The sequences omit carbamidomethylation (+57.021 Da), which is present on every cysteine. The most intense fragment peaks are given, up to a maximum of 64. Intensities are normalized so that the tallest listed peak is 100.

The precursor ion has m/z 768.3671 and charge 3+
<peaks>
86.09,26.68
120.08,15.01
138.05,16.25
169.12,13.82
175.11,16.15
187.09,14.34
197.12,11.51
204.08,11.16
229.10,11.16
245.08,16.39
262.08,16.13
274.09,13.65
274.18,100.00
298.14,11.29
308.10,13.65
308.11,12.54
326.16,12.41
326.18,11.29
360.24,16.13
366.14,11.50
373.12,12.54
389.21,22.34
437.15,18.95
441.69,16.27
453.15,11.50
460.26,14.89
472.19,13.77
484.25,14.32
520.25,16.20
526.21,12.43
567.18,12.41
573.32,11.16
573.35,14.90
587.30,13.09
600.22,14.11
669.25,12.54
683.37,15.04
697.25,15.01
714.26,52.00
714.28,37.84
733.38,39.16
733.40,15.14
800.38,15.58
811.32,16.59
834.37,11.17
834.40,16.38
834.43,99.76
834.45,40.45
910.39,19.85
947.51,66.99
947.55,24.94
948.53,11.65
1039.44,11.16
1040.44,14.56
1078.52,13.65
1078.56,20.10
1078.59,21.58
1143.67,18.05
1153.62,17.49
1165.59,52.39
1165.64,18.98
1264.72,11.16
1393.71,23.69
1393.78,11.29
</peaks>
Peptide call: FCEYNPVEVSMLTCLADVR
Certainty: 99%
Modified residues: only the fixed ones
Elemental formula: C99H155N25O32S3
Monoisotopic mass: 2302.0432 Da
Backbone bonds with an ion: 17 of 18
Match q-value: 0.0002
Protein match: Reversion-inducing cysteine-rich protein with Kazal motifs (RECK, O95980)
Measured neutral mass: 2302.079 Da
Order not fixed by the main ion series: F1-C2
Assigned peaks: {"y1": 175.11, "y2": 274.18, "y3": 389.21, "y4": 460.26, "y5": 573.35, "y6": 733.38, "y7": 834.43, "y8": 947.51, "y9": 1078.59, "y10": 1165.59, "y11": 1264.72, "y12": 1393.71, "b2": 308.10, "b3": 437.15, "b4": 600.22, "b5": 714.26, "b6": 811.32, "b7": 910.39, "b8": 1039.44, "b5-NH3 or y12++": 697.25, "immonium L/I": 86.09, "immonium F": 120.08}

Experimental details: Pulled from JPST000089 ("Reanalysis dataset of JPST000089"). Derived from Homo sapiens. Digest: trypsin. MS instrument: TripleTOF 5600. Fragment tolerance: 0.5 m/z.